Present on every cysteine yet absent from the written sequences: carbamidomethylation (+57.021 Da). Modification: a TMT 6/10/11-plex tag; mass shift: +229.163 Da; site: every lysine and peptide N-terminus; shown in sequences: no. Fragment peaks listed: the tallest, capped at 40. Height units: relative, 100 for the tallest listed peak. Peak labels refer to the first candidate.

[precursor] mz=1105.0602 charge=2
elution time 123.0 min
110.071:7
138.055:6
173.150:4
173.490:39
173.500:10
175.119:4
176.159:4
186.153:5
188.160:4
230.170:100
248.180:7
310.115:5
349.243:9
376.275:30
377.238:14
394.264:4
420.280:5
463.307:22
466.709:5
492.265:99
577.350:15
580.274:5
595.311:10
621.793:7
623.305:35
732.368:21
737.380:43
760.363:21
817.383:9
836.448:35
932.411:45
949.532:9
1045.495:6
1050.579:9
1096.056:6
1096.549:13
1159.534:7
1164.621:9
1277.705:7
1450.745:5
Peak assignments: 376.275 = y1 +K | 463.307 = y2 +S | 577.350 = y3 +N | 737.380 = y4 +C | 836.448 = y5 +V | 949.532 = y6 +I | 1050.579 = y7 +T | 1164.621 = y8 +N | 1277.705 = y9 +I | 377.238 = b1 +F | 492.265 = b2 +D | 623.305 = b3 +M | 760.363 = b4 +H | 817.383 = b5 +G | 932.411 = b6 +D | 1045.495 = b7 +I | 1159.534 = b8 +N | 580.274 = b8 2+ | 621.793 = b9-H2O 2+ | 349.243 = a1 | 595.311 = a3 | 732.368 = a4 | 1096.056 = precursor-H2O 2+ | 1096.549 = precursor-NH3 2+ | 310.115 = int(HGD) | 110.071 = imm. H | 230.170 = intact tag
Leading candidate: FDMHGDINTIVCNSK
Assignment confidence: secure
Modifications: only the fixed ones
Error: -0.7 ppm
Bond coverage: 14 of 14
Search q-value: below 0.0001
Order taken from the database: none

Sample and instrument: The material is from Sus scrofa domesticus. Enzyme used for proteolysis: trypsin. How were the spectra acquired? On Orbitrap Fusion, using HCD.